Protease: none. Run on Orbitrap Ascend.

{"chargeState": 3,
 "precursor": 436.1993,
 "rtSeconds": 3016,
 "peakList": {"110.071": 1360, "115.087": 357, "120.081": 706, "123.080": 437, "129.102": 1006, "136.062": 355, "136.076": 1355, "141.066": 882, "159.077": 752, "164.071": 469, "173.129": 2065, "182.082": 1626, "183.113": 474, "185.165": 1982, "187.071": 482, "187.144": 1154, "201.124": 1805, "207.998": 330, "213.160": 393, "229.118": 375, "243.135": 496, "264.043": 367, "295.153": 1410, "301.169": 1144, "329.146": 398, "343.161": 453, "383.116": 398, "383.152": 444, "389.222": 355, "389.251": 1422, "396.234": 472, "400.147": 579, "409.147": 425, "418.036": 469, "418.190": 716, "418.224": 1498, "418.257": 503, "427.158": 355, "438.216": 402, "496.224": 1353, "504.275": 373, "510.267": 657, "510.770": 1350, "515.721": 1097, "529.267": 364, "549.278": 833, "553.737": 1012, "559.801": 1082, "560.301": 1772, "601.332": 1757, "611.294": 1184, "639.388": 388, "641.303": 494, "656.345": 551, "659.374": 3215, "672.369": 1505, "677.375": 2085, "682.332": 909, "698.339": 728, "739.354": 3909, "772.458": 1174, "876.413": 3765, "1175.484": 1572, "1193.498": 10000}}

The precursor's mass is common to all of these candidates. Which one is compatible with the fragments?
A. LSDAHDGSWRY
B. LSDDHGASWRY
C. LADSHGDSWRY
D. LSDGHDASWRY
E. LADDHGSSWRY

Answer: B

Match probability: 99%
Assignments:
y10 1193.498
y6 739.354
y7 876.413
a2 173.129
b2 201.124
y1 182.082
y10-H2O 1175.484
H immonium 110.071
Y immonium 136.076
y8^2 496.224
y4 611.294
y9^2 553.737
y5 682.332
internal AS-H2O 141.066
internal AS 159.077
b2-H2O 183.113
y1-H2O 164.071